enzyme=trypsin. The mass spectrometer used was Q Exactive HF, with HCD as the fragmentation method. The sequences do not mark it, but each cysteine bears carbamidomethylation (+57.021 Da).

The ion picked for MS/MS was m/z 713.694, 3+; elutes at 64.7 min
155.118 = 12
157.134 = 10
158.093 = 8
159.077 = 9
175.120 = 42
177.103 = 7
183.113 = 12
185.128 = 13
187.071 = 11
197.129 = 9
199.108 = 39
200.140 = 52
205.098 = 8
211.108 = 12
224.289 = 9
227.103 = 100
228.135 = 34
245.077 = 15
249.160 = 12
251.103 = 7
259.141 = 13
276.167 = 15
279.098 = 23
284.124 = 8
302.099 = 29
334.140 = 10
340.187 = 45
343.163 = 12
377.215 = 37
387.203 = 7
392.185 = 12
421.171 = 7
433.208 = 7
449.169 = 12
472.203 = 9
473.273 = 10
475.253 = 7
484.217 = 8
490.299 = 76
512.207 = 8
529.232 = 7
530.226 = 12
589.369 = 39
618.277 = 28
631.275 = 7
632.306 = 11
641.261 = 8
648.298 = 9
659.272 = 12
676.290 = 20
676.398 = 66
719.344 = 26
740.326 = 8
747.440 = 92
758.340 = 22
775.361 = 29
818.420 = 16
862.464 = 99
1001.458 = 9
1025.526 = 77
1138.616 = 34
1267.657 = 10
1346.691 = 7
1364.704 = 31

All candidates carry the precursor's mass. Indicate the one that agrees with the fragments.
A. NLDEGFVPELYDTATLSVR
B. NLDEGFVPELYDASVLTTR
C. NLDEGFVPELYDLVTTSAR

Option B. Totals of matched b and y ions: 14 for A, 19 for B and 14 for C.

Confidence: 99%
Peak identities: y(1)-NH3 at 158.09, internal AS at 159.08, y(1) at 175.12, internal GF-CO at 177.10, internal EG at 187.07, internal VP at 197.13, internal PE-CO at 199.11, a(2) at 200.14, internal GF at 205.10, b(2)-NH3 at 211.11, internal PE at 227.10, b(2) at 228.14, internal DE at 245.08, internal YD-CO at 251.10, y(2)-NH3 at 259.14, y(2) at 276.17, internal YD at 279.10, internal DEG at 302.10, internal EGF at 334.14, internal PEL at 340.19, b(3) at 343.16, y(3) at 377.22, internal LYD at 392.19, internal EGFV at 433.21, internal DEGF at 449.17, b(4) at 472.20, y(4)-NH3 at 473.27, y(4) at 490.30, b(5)-NH3 at 512.21, b(5) at 529.23, y(5) at 589.37, internal PELYD at 618.28, a(6) at 648.30, b(6)-NH3 at 659.27, b(6) at 676.29, y(6) at 676.40, y(7) at 747.44, b(7)-NH3 at 758.34, b(7) at 775.36, y(8) at 862.46, b(9) at 1001.46, y(9) at 1025.53, y(10) at 1138.62, y(11) at 1267.66, y(12)-H2O at 1346.69, y(12) at 1364.70